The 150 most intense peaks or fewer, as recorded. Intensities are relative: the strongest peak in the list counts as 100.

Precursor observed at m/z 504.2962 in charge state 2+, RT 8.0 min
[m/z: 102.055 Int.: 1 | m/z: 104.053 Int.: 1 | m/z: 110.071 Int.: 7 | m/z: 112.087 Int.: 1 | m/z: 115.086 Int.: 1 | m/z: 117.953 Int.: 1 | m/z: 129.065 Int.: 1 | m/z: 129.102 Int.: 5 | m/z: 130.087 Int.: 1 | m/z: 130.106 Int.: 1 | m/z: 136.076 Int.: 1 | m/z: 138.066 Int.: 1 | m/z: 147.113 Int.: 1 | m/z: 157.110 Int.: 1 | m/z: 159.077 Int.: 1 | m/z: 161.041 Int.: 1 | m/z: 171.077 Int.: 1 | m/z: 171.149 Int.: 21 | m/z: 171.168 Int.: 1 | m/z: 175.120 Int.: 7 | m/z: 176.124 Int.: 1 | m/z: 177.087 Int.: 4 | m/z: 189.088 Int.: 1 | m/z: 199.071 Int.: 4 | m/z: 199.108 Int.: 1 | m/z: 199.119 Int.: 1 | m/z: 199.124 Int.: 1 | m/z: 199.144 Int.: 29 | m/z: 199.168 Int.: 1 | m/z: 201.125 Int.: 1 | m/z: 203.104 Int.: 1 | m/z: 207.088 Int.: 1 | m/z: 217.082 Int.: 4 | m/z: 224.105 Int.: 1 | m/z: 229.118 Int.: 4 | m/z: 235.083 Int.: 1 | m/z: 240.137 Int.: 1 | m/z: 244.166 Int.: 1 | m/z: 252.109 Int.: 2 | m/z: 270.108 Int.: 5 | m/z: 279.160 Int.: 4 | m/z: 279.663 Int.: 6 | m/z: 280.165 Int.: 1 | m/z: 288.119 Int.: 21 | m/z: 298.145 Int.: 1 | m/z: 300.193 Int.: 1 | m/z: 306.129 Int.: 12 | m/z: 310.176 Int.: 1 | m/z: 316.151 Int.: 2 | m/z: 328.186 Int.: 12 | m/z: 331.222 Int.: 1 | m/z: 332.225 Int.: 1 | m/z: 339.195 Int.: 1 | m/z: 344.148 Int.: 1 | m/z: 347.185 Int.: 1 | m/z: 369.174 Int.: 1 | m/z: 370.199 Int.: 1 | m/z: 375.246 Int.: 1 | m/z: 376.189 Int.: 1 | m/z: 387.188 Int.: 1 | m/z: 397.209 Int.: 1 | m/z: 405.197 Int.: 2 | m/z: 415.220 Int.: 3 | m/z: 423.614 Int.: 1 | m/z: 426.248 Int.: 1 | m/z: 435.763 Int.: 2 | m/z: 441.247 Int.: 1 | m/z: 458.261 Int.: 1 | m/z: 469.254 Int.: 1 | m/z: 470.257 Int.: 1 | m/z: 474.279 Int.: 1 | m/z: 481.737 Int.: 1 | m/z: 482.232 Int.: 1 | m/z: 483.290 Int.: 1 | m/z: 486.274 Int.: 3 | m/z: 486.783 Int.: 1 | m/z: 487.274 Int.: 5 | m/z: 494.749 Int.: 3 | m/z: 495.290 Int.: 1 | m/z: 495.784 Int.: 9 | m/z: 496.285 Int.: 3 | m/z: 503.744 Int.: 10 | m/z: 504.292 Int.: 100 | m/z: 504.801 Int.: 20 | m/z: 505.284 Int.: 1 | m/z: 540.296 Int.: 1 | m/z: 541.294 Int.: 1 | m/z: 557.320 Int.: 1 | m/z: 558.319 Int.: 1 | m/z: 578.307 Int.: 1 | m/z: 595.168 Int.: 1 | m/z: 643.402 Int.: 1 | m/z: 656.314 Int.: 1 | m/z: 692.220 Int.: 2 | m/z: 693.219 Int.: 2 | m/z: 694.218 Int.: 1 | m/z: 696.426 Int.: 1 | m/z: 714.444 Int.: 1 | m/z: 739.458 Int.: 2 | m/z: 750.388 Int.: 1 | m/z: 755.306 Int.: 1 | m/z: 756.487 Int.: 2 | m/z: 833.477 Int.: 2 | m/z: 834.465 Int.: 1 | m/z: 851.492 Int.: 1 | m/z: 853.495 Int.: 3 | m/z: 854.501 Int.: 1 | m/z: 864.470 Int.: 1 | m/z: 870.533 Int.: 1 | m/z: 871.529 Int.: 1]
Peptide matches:
#1 HNLNVVRR: 0.99
PTMs: none
Chemical formula: C42H74N18O11
Precursor error: -0.6 ppm
Cleavages seen: 6 of 7
Stretches of unproven order: N4-V5
Annotated peaks: 110.071: imm(H), 112.087: imm(R-NH3), 157.110: y1-H2O+, 175.120: y1+, 176.124: y1+ isotope, 235.083: b2-NH3+, 252.109: b2+, 331.222: y2+, 339.195: b6++, 347.185: b3-H2O+, 495.290: prec-H2O++, 495.784: prec-NH3++, 496.285: prec-NH3++ isotope, 578.307: b5+, 643.402: y5+, 739.458: y6-NH3+, 756.487: y6+, 833.477: b7+, 870.533: y7+, 871.529: y7+ isotope

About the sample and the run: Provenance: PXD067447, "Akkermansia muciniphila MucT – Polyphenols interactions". Biological source: Akkermansia muciniphila ATCC BAA-835. Recorded for this sample: strain: MucT (ATCC BAA-835); material: cells; medium: basal medium; treatment: vehicle control; time: 12 h. Peptides were produced with trypsin as the protease. MS2 spectra: HCD, acquired on Orbitrap Exploris 480.